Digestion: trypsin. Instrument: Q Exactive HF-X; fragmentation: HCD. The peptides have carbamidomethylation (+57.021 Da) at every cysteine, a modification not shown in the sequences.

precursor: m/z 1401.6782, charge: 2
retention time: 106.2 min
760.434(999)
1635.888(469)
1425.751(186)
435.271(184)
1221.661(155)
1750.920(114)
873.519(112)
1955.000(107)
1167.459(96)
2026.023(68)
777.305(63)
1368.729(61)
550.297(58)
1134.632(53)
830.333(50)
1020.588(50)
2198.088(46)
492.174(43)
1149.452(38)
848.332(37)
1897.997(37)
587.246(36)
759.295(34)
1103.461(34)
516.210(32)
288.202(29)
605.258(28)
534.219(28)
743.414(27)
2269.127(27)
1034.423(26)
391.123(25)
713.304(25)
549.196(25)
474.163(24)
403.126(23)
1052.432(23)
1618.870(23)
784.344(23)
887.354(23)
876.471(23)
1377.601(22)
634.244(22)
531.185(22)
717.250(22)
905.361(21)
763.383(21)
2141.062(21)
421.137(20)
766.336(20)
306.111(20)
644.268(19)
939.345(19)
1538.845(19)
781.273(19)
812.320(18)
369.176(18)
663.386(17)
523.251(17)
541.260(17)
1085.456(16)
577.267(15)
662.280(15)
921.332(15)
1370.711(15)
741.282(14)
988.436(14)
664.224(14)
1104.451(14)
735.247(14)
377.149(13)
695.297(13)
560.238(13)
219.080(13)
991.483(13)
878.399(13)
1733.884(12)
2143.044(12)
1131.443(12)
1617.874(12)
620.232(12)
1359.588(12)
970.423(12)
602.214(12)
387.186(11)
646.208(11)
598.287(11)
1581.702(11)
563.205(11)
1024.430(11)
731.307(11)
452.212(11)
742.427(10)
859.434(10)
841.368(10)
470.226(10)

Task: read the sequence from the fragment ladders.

Neutral mass 2801.342 Da (precursor m/z 1401.6782, 2+).

y series | from C-terminus | start H2O + H+ (19.018):
y2 288.202: +269.184 = a gap consistent with L/I + R
y3 435.271: +147.069 = F
y4 550.297: +115.026 = D
y5 663.386: +113.089 = L/I
y6 760.434: +97.048 = P
y7 873.519: +113.085 = L/I
y8 1020.588: +147.069 = F
y9 1134.632: +114.044 = N
y10 1221.661: +87.029 = S
y11 1368.729: +147.068 = F
y12 1425.751: +57.022 = G
y13 1538.845: +113.094 = L/I
y14 1635.888: +97.043 = P
y15 1750.920: +115.032 = D
y16 1897.997: +147.077 = F
y17 1955.000: +57.003 = G
y18 2026.023: +71.023 = A
y19 2141.062: +115.039 = D
y20 2198.088: +57.026 = G
y21 2269.127: +71.039 = A
Spacing between the final y ion and MH+: 533.22 = residues left unassigned

From the N-terminus, the b series, with one proton (1.007) as its origin:
b ion 387.186: +386.179 = residues left unassigned
b ion 534.219: +147.033 = M(+15.99)
b ion 605.258: +71.039 = A
b ion 662.280: +57.022 = G
b ion 777.305: +115.025 = D
b ion 905.361: +128.056 = a gap consistent with Q, or A + G
b ion 1052.432: +147.071 = F
b ion 1167.459: +115.027 = D
b ion 1377.601: +210.142 = a gap consistent with L/I + P
b ion 1581.702: +204.101 = a gap consistent with F + G

These steps get as far as [gap 386.179]M[Oxidation]AGDAGFDPLGFSNFLPLDF[gap 269.184], leaving the gaps open. Read L as L or I.

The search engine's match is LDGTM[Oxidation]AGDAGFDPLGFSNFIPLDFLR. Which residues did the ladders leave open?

Gap 386.179 -> LDGT (386.180)
Gap 269.184 -> LR (269.185)
Its calculated mass is 2801.337 Da, and the precursor gives 2801.342.

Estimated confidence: 0.99
Ions assigned: 219.080 (internal-M[Oxidation]A); 288.202 (y2); 306.111 (internal-GTM[Oxidation]); 369.176 (b4-H2O); 377.149 (internal-GTM[Oxidation]A); 387.186 (b4); 421.137 (internal-DGTM[Oxidation]); 435.271 (y3); 470.226 (b5-CH4SO); 516.210 (b5-H2O); 534.219 (b5); 541.260 (b6-CH4SO); 550.297 (y4); 577.267 (a6); 587.246 (b6-H2O); 605.258 (b6); 644.268 (b7-H2O); 662.280 (b7); 663.386 (y5); 713.304 (b8-CH4SO); 742.427 (y6-H2O); 743.414 (y6-NH3); 759.295 (b8-H2O); 760.434 (y6); 777.305 (b8); 784.344 (b9-CH4SO); 830.333 (b9-H2O); 841.368 (b10-CH4SO); 873.519 (y7); 887.354 (b10-H2O); 905.361 (b10); 988.436 (b11-CH4SO); 1020.588 (y8); 1034.423 (b11-H2O); 1052.432 (b11); 1103.461 (b12-CH4SO); 1134.632 (y9); 1149.452 (b12-H2O); 1167.459 (b12); 1221.661 (y10); 1359.588 (b14-H2O); 1368.729 (y11); 1377.601 (b14); 1425.751 (y12); 1538.845 (y13); 1581.702 (b16); 1617.874 (y14-H2O); 1618.870 (y14-NH3); 1635.888 (y14); 1733.884 (y15-NH3); 1750.920 (y15); 1897.997 (y16); 1955.000 (y17); 2026.023 (y18); 2141.062 (y19); 2198.088 (y20); 2269.127 (y21)